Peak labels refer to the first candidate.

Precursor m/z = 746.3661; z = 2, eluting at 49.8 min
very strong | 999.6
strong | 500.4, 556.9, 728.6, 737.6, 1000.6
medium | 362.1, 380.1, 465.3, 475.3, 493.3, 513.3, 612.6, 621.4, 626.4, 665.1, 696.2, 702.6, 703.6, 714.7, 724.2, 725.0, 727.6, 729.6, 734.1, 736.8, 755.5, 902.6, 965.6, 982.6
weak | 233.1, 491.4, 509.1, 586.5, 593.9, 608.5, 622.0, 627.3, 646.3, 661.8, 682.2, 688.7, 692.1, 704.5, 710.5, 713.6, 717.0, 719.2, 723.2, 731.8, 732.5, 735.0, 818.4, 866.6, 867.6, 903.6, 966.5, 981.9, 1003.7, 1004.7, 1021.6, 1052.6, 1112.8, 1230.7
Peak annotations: 513.3 = y4, 626.4 = y5, 755.5 = y6, 902.6 = y7, 999.6 = y8, 500.4 = y8^2+, 1112.8 = y9, 556.9 = y9^2+, 621.4 = y10^2+, 380.1 = b3, 493.3 = b4, 1230.7 = b10, 608.5 = y5-H2O, 982.6 = y8-NH3, 233.1 = b2-H2O, 362.1 = b3-H2O, 475.3 = b4-H2O, 465.3 = a4, 737.6 = p-H2O^2+, 627.3 = y5 13C, 903.6 = y7 13C, 1000.6 = y8 13C
Proposed sequence: YSELPFEINHSR (0.99)
PTMs: none
Matched intensity: 61%
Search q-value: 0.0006
Protein match: Aspartate--tRNA ligase (aspS, A0A1M6BWM7)
Protein positions: 106-117
Organism: Butyrivibrio fibrisolvens
Measured neutral mass: 1490.718 Da
Order not fixed by the main ion series: Y1-S2, N9-H10, S11-R12

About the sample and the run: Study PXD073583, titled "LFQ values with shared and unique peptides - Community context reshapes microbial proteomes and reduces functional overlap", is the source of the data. Experimental condition: medium: YCFA medium. For digestion, trypsin was used. Fragmentation used: CID. Expect fragment mass errors of up to 0.5 m/z.